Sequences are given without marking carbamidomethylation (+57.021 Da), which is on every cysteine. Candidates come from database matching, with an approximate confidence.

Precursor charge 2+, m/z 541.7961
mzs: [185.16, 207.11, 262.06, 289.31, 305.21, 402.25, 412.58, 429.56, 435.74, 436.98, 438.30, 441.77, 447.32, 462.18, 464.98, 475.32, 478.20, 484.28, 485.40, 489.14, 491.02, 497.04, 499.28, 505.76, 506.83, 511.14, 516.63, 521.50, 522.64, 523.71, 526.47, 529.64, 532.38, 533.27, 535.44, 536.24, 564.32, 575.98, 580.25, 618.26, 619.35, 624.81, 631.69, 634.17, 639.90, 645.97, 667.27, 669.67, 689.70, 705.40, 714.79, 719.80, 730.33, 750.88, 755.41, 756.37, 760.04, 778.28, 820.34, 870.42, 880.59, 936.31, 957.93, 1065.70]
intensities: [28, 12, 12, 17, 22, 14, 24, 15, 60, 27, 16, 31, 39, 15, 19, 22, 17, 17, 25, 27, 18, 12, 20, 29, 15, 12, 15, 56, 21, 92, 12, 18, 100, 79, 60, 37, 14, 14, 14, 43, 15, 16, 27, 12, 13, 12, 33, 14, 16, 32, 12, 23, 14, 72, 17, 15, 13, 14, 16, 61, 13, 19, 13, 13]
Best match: LVDHALETGK
Estimated confidence: 0.99
Modifications: none; Theoretical neutral mass: 1081.5768 Da; Cleavages seen: 6 of 9; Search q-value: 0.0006; Protein match: phosphoglycerate mutase (2,3-diphosphoglycerate-independent) (KP509_03G047400, A0A8T2V3S1); Protein positions: 101-110; Observed mass: 1081.578 Da; Order taken from the database: A5-E7, T8-G9
Labelled peaks: prec-H2O^2 at 532.38 | y(8) at 870.42 | y(8)^2 at 435.74 | y(6) at 618.26 | b(4)-H2O at 447.32 | a(2) at 185.16 | y(9)^2 at 485.40 | y(3) at 305.21 | b(9) at 936.31 | y(7) at 755.41 | y(6) isotope at 619.35 | b(7) at 778.28

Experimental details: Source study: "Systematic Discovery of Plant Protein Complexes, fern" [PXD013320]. Species: Ceratopteris richardii. Sample conditions: run type: fraction series; material: frond extract; extract: native extract, size exclusion chromatography. The proteins underwent trypsin digestion. Mass spectrometer used: Orbitrap Fusion. The fragment scans are low resolution (about ±0.5 m/z).